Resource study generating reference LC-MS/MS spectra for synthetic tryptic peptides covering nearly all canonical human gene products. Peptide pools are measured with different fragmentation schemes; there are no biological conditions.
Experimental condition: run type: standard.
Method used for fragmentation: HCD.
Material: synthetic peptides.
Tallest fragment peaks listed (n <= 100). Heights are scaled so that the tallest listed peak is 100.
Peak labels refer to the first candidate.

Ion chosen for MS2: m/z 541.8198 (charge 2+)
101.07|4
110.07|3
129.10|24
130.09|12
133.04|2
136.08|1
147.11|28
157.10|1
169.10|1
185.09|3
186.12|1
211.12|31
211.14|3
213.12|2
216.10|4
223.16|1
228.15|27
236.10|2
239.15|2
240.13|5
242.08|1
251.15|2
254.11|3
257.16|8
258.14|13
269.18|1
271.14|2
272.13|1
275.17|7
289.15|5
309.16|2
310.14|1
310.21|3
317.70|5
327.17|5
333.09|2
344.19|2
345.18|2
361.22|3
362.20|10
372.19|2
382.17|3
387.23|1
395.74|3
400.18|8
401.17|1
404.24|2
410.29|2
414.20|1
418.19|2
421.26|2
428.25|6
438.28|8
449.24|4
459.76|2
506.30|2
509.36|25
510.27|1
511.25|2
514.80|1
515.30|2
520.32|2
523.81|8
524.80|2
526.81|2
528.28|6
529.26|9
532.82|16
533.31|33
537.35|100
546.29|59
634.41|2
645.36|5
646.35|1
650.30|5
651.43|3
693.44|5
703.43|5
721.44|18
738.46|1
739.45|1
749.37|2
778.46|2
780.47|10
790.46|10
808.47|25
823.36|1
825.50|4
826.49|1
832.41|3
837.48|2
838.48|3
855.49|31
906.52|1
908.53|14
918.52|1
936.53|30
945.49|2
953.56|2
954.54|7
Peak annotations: 147.11 y1 | 275.17 y2 | 362.20 y3 | 449.24 y4 | 546.29 y5 | 645.36 y6 | 855.49 y8 | 428.25 y8++ | 506.30 y9++ | 228.15 b2 | 438.28 b4 | 537.35 b5 | 269.18 b5++ | 634.41 b6 | 317.70 b6++ | 721.44 b7 | 361.22 b7++ | 808.47 b8 | 936.53 b9 | 129.10 y1-H2O | 130.09 y1-NH3 | 257.16 y2-H2O | 258.14 y2-NH3 | 344.19 y3-H2O | 345.18 y3-NH3 | 528.28 y5-H2O | 529.26 y5-NH3 | 837.48 y8-H2O | 211.12 b2-NH3 | 421.26 b4-NH3 | 520.32 b5-NH3 | 703.43 b7-H2O | 790.46 b8-H2O | 918.52 b9-H2O | 459.76 b9-H2O++ | 410.29 a4 | 509.36 a5 | 693.44 a7 | 780.47 a8 | 908.53 a9 | 532.82 prec-H2O++ | 533.31 prec-NH3++ | 157.10 int. PS-CO | 185.09 int. PS | 211.14 int. PL | 216.10 int. SQ | 254.11 int. PSS-H2O | 272.13 int. PSS | 310.21 int. PLV | 400.18 int. PSSQ | 101.07 Q immonium
Matches: {"ARPLVPSSQK": 0.99}
PTMs: none
Calculated mass: 1081.6244 Da
Order taken from the database: P3-L4